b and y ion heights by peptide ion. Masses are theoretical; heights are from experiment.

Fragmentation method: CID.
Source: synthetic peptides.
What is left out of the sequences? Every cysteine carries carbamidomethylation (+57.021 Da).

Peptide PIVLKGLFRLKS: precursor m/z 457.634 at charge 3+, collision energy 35
mz[211.144]=153 b2
mz[234.145]=7 y2
mz[276.199]=6 b5(2+)
mz[304.710]=2 b6(2+)
mz[310.213]=82 b3
mz[325.703]=12 y5(2+)
mz[347.229]=22 y3
mz[361.252]=16 b7(2+)
mz[382.245]=8 y6(2+)
mz[410.756]=109 y7(2+)
mz[434.786]=5 b8(2+)
mz[474.803]=119 y8(2+)
mz[503.330]=16 y4
mz[512.837]=13 b9(2+)
mz[531.345]=230 y9(2+)
mz[551.392]=23 b5
mz[569.379]=12 b10(2+)
mz[580.879]=999 y10(2+)
mz[608.413]=6 b6
mz[633.426]=188 b11(2+)
mz[637.421]=413 y11(2+)
mz[650.398]=62 y5
mz[721.497]=3 b7
mz[763.482]=15 y6
mz[820.504]=120 y7
mz[868.565]=1 b8
mz[948.599]=16 y8
mz[1024.667]=1 b9
mz[1061.683]=2 y9
mz[1137.751]=1 b10

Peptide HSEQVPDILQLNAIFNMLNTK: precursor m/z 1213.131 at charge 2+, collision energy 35
mz[362.203]=25 y3
mz[475.287]=23 y4
mz[482.199]=53 b4
mz[574.291]=12 b10(2+)
mz[581.268]=376 b5
mz[606.328]=54 y5
mz[678.321]=25 b6
mz[703.877]=9 y12(2+)
mz[720.371]=109 y6
mz[723.373]=20 b13(2+)
mz[760.419]=16 y13(2+)
mz[793.348]=129 b7
mz[853.449]=14 b15(2+)
mz[867.439]=301 y7
mz[906.432]=111 b8
mz[910.471]=29 b16(2+)
mz[923.001]=149 y16(2+)
mz[975.991]=64 b17(2+)
mz[980.523]=115 y8
mz[1019.516]=174 b9
mz[1032.533]=2 b18(2+)
mz[1036.564]=64 y18(2+)
mz[1051.560]=123 y9
mz[1101.085]=21 y19(2+)
mz[1140.078]=67 b20(2+)
mz[1147.574]=145 b10
mz[1165.603]=165 y10
mz[1260.658]=174 b11
mz[1278.688]=128 y11
mz[1374.701]=77 b12
mz[1406.746]=206 y12
mz[1445.738]=146 b13
mz[1519.830]=241 y13
mz[1558.822]=222 b14
mz[1632.914]=247 y14
mz[1705.891]=111 b15
mz[1747.941]=48 y15
mz[1819.934]=44 b16
mz[1844.994]=999 y16
mz[1944.062]=75 y17
mz[1950.974]=43 b17

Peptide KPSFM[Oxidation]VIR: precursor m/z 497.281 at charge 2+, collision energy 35
mz[175.119]=68 y1
mz[226.155]=136 b2
mz[230.631]=1 b4(2+)
mz[288.203]=11 y2
mz[304.149]=2 b5(2+)
mz[313.187]=4 b3
mz[341.191]=5 y5(2+)
mz[353.683]=7 b6(2+)
mz[384.707]=11 y6(2+)
mz[387.271]=25 y3
mz[410.225]=3 b7(2+)
mz[433.234]=999 y7(2+)
mz[460.255]=12 b4
mz[534.307]=46 y4
mz[607.291]=5 b5
mz[681.375]=92 y5
mz[706.359]=16 b6
mz[768.407]=369 y6
mz[819.443]=82 b7
mz[865.460]=805 y7

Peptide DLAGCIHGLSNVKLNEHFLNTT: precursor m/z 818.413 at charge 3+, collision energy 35
mz[229.118]=5 b2
mz[300.155]=43 b3
mz[335.156]=21 y3
mz[357.177]=31 b4
mz[384.179]=8 b7(2+)
mz[431.209]=25 y7(2+)
mz[448.240]=23 y4
mz[469.232]=12 b9(2+)
mz[488.230]=7 y8(2+)
mz[517.208]=47 b5
mz[544.772]=19 y9(2+)
mz[569.769]=32 b11(2+)
mz[595.309]=53 y5
mz[608.820]=50 y10(2+)
mz[619.303]=101 b12(2+)
mz[630.292]=71 b6
mz[658.354]=34 y11(2+)
mz[683.351]=58 b13(2+)
mz[715.375]=52 y12(2+)
mz[732.367]=127 y6
mz[739.893]=331 b14(2+)
mz[758.891]=268 y13(2+)
mz[767.350]=389 b7
mz[796.914]=150 b15(2+)
mz[824.372]=26 b8
mz[843.944]=189 y15(2+)
mz[861.436]=140 b16(2+)
mz[912.474]=474 y16(2+)
mz[929.965]=488 b17(2+)
mz[937.456]=147 b9
mz[969.016]=169 y17(2+)
mz[975.453]=124 y8
mz[1003.499]=664 b18(2+)
mz[1024.488]=88 b10
mz[1049.031]=114 y18(2+)
mz[1060.041]=999 b19(2+)
mz[1077.542]=477 y19(2+)
mz[1088.537]=170 y9
mz[1113.060]=436 y20(2+)
mz[1117.063]=425 b20(2+)
mz[1138.531]=65 b11
mz[1167.587]=86 b21(2+)
mz[1169.602]=23 y21(2+)
mz[1216.632]=71 y10
mz[1237.599]=166 b12
mz[1315.700]=8 y11
mz[1365.694]=18 b13
mz[1429.743]=3 y12
mz[1478.778]=4 b14
mz[1516.775]=11 y13
mz[1592.821]=3 b15
mz[1629.859]=1 y14
mz[1686.881]=4 y15
mz[1721.864]=4 b16
mz[1823.940]=1 y16

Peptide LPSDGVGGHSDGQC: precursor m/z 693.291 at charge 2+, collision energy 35
mz[211.144]=26 b2
mz[298.176]=9 b3
mz[307.107]=21 y2
mz[364.129]=63 y3
mz[409.148]=4 y8(2+)
mz[413.203]=211 b4
mz[454.217]=13 b10(2+)
mz[470.225]=27 b5
mz[479.155]=45 y4
mz[487.193]=18 y10(2+)
mz[540.241]=43 b12(2+)
mz[566.188]=126 y5
mz[569.293]=211 b6
mz[588.223]=83 y12(2+)
mz[604.271]=552 b13(2+)
mz[626.314]=85 b7
mz[636.749]=999 y13(2+)
mz[703.246]=76 y6
mz[760.268]=135 y7
mz[817.289]=596 y8
mz[820.395]=265 b9
mz[907.427]=171 b10
mz[916.358]=123 y9
mz[973.379]=278 y10
mz[1022.454]=254 b11
mz[1079.475]=98 b12
mz[1088.406]=83 y11
mz[1175.438]=220 y12
mz[1207.534]=325 b13
mz[1272.491]=11 y13

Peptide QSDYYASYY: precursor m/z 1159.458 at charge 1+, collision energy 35
mz[331.125]=9 b3
mz[345.145]=8 y2
mz[432.177]=23 y3
mz[494.188]=53 b4
mz[503.214]=27 y4
mz[657.251]=157 b5
mz[666.277]=91 y5
mz[728.289]=244 b6
mz[815.321]=297 b7
mz[829.340]=57 y6
mz[944.367]=17 y7
mz[978.384]=999 b8
mz[1031.399]=3 y8

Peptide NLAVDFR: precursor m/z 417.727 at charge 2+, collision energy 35
mz[175.119]=5 y1
mz[228.134]=447 b2
mz[268.645]=1 y4(2+)
mz[299.171]=260 b3
mz[304.164]=2 y5(2+)
mz[322.187]=113 y2
mz[360.706]=25 y6(2+)
mz[398.240]=92 b4
mz[437.214]=151 y3
mz[513.267]=59 b5
mz[536.283]=412 y4
mz[607.320]=999 y5
mz[660.335]=3 b6
mz[720.404]=5 y6

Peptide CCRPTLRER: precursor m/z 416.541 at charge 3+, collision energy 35
mz[152.584]=9 y2(2+)
mz[175.119]=465 y1
mz[230.635]=23 y3(2+)
mz[239.088]=29 b3(2+)
mz[287.177]=89 y4(2+)
mz[287.615]=89 b4(2+)
mz[304.162]=87 y2
mz[321.069]=61 b2
mz[338.139]=94 b5(2+)
mz[386.227]=681 y6(2+)
mz[394.681]=489 b6(2+)
mz[460.263]=123 y3
mz[464.278]=103 y7(2+)
mz[472.731]=197 b7(2+)
mz[477.170]=238 b3
mz[537.253]=999 b8(2+)
mz[544.293]=44 y8(2+)
mz[573.347]=29 y4
mz[574.222]=22 b4
mz[674.394]=18 y5
mz[675.270]=36 b5
mz[771.447]=4 y6
mz[788.354]=11 b6
mz[927.548]=3 y7
mz[1073.498]=1 b8